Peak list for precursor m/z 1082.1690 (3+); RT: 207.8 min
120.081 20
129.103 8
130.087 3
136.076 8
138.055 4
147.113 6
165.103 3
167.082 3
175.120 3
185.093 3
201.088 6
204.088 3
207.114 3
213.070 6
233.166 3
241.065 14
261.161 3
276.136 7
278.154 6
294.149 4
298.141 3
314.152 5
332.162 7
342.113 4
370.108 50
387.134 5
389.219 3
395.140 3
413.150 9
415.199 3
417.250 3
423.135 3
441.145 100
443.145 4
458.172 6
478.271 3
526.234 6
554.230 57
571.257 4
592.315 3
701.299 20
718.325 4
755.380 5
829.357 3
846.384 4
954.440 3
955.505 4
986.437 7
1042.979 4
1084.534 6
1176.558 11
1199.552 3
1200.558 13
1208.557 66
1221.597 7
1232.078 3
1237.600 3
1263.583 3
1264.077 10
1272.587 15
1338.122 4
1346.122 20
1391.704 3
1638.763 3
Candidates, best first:
#1 C(+39.99)PEALFQPSFLGM(+15.99)ESC(+57.02)GIHETVYNSIMK	75%
Precursor neutral mass: 3243.485 Da
Peak annotations: 147.11 -> y_1 | 278.15 -> y_2 | 478.27 -> y_4 | 592.32 -> y_5 | 755.38 -> y_6 | 1084.53 -> y_9 | 1221.60 -> y_10 | 1391.70 -> y_12 | 1638.76 -> y_14 | 986.44 -> y_17++ | 1042.98 -> y_18++ | 1208.56 -> y_21++ | 1272.59 -> y_22++ | 1346.12 -> y_23++ | 241.07 -> b_2 | 370.11 -> b_3 | 441.15 -> b_4 | 554.23 -> b_5 | 701.30 -> b_6 | 829.36 -> b_7 | 129.10 -> y_1-H2O | 130.09 -> y_1-NH3 | 954.44 -> y_17-CH4SO++ | 1176.56 -> y_21-CH4SO++ | 1199.55 -> y_21-H2O++ | 1263.58 -> y_22-H2O++ | 1264.08 -> y_22-NH3++ | 423.14 -> b_4-H2O | 213.07 -> a_2 | 342.11 -> a_3 | 413.15 -> a_4 | 526.23 -> a_5 | 167.08 -> PS-H2O internal | 185.09 -> PS internal | 201.09 -> EA internal | 233.17 -> LF-CO internal | 261.16 -> LF internal | 276.14 -> FQ internal | 298.14 -> PEA internal | 314.15 -> PSF-H2O internal | 332.16 -> PSF internal | 389.22 -> LFQ internal | 120.08 -> imm F | 136.08 -> imm Y

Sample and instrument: Derived from Bombyx mori. The study characterises the N-glycome and N-glycoproteome of the silkworm Bombyx mori larvae and pupae, including virus-susceptible and virus-resistant strains, and finds glucuronylated and phosphorylcholine-modified glycans. The deposited run is a HILIC-enriched tryptic glycopeptide sample used to identify which proteins carry these glycans. Sample conditions: extract: HILIC glycopeptide enrichment, trypsin in-solution digest. The proteins were cleaved with trypsin. Fragmentation by HCD; spectra measured on Q Exactive HF.